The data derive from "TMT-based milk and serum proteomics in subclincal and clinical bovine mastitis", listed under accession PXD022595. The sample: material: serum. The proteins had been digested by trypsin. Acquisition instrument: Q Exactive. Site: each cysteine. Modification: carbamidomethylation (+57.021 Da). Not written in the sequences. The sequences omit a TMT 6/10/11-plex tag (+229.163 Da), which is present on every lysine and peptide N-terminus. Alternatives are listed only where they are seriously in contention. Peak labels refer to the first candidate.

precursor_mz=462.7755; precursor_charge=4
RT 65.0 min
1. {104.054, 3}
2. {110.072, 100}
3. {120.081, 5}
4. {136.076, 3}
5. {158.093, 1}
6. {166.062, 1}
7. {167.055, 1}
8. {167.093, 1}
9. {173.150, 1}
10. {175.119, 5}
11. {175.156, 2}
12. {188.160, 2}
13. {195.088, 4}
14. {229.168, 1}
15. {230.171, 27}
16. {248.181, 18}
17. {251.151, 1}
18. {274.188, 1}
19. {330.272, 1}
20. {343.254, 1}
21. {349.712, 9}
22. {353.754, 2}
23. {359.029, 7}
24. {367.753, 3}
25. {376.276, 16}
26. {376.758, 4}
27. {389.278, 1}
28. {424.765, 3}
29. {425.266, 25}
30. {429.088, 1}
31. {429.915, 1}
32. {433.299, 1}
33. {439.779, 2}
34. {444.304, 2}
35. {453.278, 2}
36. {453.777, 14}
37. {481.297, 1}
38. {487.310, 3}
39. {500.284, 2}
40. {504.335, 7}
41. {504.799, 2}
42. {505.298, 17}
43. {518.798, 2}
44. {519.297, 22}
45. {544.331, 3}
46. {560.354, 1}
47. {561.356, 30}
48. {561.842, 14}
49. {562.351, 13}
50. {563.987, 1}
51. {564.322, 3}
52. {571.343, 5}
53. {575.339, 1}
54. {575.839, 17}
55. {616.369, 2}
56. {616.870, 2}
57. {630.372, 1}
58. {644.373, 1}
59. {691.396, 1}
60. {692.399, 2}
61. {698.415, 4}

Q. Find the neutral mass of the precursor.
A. 1847.073 Da. Working: subtract the proton mass 1.00728 from the m/z, then multiply by 4.

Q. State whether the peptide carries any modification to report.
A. Yes, the peptide is modified: deamidation on N3.

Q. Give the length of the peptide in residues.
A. The peptide is 10 residues long.

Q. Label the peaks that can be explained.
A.
y1 376.276
y2 504.335
y3 561.356
y4 698.415
y4²⁺ 349.712
y7²⁺ 500.284
b2²⁺ 367.753
b3²⁺ 425.266
b4²⁺ 453.777
b5²⁺ 519.297
b6²⁺ 575.839
b7²⁺ 644.373
b7³⁺ 429.915
y2-NH3 487.310
y3-NH3 544.331
int. HG-CO 167.093
int. HG 195.088
int. LH 251.151
imm M 104.054
imm H 110.072
imm F 120.081
tag ion 230.171

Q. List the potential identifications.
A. FKN(+0.98)GMLHGQK
P(correct): 99%
Lower-ranked matches: none found

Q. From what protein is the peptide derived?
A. Beta-2-glycoprotein 1 (APOH, P17690), residues 286 to 295.